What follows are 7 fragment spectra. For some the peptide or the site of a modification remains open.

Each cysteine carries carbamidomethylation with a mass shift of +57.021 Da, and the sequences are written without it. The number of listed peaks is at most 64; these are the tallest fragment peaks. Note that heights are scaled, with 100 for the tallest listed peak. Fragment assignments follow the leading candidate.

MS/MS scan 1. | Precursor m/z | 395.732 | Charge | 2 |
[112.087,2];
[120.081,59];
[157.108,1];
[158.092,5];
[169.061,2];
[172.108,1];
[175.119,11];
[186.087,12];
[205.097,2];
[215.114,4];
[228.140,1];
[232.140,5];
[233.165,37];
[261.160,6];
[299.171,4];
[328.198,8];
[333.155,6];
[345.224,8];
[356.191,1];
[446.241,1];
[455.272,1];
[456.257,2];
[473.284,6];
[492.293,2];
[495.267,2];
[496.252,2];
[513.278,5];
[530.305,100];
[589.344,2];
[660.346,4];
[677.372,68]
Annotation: y1 +R (175.119), y2 +G (232.140), y3 +L (345.224), y4 +Q (473.284), y5 +G (530.305), y6 +F (677.372), b2 +IF (261.160), b4 +GQ (446.241), y1-H2O (157.108), y1-NH3 (158.092), y2-NH3 (215.114), y3-NH3 (328.198), y4-H2O (455.272), y4-NH3 (456.257), y5-NH3 (513.278), y6-NH3 (660.346), a2 (233.165), GQ internal (186.087), FG internal (205.097), GQL internal (299.171), FGQ internal (333.155), GQLG internal (356.191), imm(R-NH3) (112.087), imm(F) (120.081)
Ranked matches:
1. IFGQLGR: 98%
PTMs: none; Observed mass: 789.449 Da; Order not fixed by the main ion series: none

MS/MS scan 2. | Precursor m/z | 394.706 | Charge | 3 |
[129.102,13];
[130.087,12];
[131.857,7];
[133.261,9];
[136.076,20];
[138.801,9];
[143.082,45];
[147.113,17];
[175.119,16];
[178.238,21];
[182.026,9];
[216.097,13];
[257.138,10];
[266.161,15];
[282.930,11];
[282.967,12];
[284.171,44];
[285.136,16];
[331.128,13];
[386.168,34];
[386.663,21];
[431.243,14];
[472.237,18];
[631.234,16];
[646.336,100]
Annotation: none made
Ranked matches: none found
Observed mass: 1181.096 Da

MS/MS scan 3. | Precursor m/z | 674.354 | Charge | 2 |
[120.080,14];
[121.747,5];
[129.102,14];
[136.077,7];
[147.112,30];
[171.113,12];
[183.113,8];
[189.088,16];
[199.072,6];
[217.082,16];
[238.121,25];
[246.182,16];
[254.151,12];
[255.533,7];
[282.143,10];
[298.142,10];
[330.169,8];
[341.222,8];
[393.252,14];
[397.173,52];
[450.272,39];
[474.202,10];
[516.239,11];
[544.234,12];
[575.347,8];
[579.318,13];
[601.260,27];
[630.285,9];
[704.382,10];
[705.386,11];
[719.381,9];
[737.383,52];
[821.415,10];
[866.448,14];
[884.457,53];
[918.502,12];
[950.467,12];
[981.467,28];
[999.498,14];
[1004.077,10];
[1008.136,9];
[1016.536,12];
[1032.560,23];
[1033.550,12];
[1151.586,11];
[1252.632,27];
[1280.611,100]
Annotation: y1 +K (147.112), y5 (575.347), y6 +E (704.382), y8 +TI (918.502), y9 +N (1032.560), b2 +DT (217.082), y1-H2O (129.102), b2-H2O (199.072), b3-H2O (298.142), a2 (189.088)
Ranked matches:
1. DTVNTIESLIDK: 95%
PTMs: none; Observed mass: 1346.693 Da; Order not fixed by the main ion series: D1-T2, T5-I6, S8-D11

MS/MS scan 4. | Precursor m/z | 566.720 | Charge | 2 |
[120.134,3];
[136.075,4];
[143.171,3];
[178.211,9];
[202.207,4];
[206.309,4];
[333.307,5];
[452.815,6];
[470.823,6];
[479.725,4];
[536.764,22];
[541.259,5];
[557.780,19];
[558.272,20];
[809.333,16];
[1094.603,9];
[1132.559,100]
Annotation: y7 (809.333), imm(Y) (136.075)
Ranked matches:
1. YCSAQCGMR: 60%
Observed mass: 1131.425 Da

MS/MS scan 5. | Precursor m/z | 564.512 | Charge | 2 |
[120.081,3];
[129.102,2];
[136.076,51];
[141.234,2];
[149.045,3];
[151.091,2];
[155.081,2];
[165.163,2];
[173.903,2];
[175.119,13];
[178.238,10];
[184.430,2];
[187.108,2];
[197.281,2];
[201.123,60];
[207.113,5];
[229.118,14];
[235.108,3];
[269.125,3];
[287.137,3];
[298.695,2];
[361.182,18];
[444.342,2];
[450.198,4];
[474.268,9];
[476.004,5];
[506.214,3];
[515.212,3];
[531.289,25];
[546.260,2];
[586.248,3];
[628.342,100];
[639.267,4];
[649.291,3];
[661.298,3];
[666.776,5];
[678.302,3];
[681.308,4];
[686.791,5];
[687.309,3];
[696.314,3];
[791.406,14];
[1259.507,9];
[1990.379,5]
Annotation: none made
Ranked matches: no peptide assigned
Observed mass: 1127.009 Da

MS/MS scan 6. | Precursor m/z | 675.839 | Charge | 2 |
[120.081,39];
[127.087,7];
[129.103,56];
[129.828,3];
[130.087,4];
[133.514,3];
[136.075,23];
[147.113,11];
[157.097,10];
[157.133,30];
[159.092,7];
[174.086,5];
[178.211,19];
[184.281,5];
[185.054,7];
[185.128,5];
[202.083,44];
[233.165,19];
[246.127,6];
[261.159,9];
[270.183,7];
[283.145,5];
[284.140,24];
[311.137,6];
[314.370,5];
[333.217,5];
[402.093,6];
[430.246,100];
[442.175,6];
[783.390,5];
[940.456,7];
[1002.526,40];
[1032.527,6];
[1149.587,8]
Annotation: none made
Ranked matches: none found
Observed mass: 1349.663 Da

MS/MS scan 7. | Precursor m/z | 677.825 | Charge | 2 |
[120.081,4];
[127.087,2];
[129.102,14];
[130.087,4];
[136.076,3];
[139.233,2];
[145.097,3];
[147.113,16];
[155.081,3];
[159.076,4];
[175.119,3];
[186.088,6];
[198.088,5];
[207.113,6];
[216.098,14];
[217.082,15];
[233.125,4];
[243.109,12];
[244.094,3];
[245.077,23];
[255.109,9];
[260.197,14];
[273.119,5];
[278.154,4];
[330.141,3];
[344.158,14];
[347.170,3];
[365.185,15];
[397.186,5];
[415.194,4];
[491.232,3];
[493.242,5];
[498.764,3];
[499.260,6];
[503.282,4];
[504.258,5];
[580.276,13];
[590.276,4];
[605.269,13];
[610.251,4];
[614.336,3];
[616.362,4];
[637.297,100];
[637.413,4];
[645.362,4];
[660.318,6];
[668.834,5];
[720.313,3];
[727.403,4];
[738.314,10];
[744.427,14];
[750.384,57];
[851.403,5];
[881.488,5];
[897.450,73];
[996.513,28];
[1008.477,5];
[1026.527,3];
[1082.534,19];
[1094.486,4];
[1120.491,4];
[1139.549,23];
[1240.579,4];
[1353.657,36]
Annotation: none made
Ranked matches: none found
Observed mass: 1353.635 Da

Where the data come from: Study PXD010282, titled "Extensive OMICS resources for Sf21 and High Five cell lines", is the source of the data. Species in the dataset: Spodoptera frugiperda and Trichoplusia ni. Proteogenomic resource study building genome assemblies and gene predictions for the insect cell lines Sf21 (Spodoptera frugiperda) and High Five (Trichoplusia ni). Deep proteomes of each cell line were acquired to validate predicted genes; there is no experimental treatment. The peptides result from digestion with trypsin. Charge deconvolution was applied to those fragments whose charge was readable.